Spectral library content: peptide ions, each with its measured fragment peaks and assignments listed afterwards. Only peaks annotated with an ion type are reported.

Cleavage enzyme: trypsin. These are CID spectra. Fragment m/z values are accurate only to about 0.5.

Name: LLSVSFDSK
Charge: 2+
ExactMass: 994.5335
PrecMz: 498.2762
[199.18, 14] <a2>
[209.13, 5] <b2-H2O>
[227.19, 17] <b2>
[234.23, 11] <y2>
[296.29, 4] <b3-H2O>
[314.34, 3] <b3>
[583.28, 22] <y5>
[682.35, 10] <y6>
[744.43, 8] <b7-H2O>
[751.36, 7] <y7-H2O>
[762.46, 4] <b7>
[769.44, 100] <y7>
[770.41, 11] <y7 iso1>
[882.59, 3] <y8>
Confidence: very strong, 99%

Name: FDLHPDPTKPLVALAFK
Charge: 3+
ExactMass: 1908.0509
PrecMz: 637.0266
[294.28, 3] <y2>
[429.96, 30] <y8 2+>
[478.40, 4] <y4>
[485.34, 15] <a4 or y9-NH3 2+>
[494.01, 21] <y9 2+>
[512.30, 10] <y14 3+>
[513.29, 18] <b4>
[544.47, 5] <y10 2+>
[549.53, 35] <y5>
[648.45, 15] <y6>
[649.44, 6] <y6 iso1>
[699.21, 100] <y13 2+>
[725.38, 46] <b6>
[726.42, 16] <b6 iso1>
[761.60, 8] <y7>
[767.77, 19] <y14 2+>
[773.00, 3] <b14 2+>
[808.77, 9] <b15 2+>
[824.35, 9] <y15 2+>
[858.61, 78] <y8>
[859.61, 34] <y8 iso1>
[905.54, 9] <b8-H2O>
[923.47, 13] <b8>
[924.53, 6] <b8 iso1>
[986.77, 5] <y9>
[1051.56, 15] <b9>
[1052.61, 9] <b9 iso1>
Confidence: very strong, 99%

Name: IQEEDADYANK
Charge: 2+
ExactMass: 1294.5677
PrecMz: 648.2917
[225.19, 4] <b2-NH3>
[242.18, 14] <b2>
[261.19, 3] <y2>
[343.26, 2] <a3>
[371.29, 8] <b3>
[495.28, 13] <y4>
[496.27, 3] <y4 iso1>
[500.24, 4] <b4>
[681.35, 13] <y6>
[682.38, 3] <y6 iso1>
[796.41, 21] <y7>
[797.40, 7] <y7 iso1>
[801.37, 5] <b7>
[925.40, 25] <y8>
[926.44, 8] <y8 iso1>
[964.43, 3] <b8>
[1035.46, 4] <b9>
[1036.42, 7] <y9-H2O>
[1054.46, 100] <y9>
[1055.45, 35] <y9 iso1>
[1165.45, 6] <y10-NH3>
[1166.52, 4] <y10-NH3 iso1>
[1182.63, 2] <y10>
Confidence: very strong, 99%

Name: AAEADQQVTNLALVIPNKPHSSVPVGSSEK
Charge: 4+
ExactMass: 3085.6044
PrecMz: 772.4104
[571.42, 11] <b11 2+>
[687.26, 10] <y20 3+>
[775.70, 34] <y15 2+>
[791.99, 43] <y23 3+>
[832.18, 69] <y16 2+>
[834.86, 85] <y24 3+>
[871.34, 29] <y9-H2O or y25-H2O 3+>
[877.58, 45] <y25 3+>
[881.77, 49] <y17 2+>
[915.73, 100] <y26 3+>
[938.39, 42] <y18 2+>
[939.33, 97] <b18 2+ or y27 3+>
[973.77, 33] <y19 2+>
[982.54, 74] <y28 3+>
[1090.65, 12] <b21-H2O 2+>
[1137.85, 14] <y22 2+>
Confidence: very strong, 99%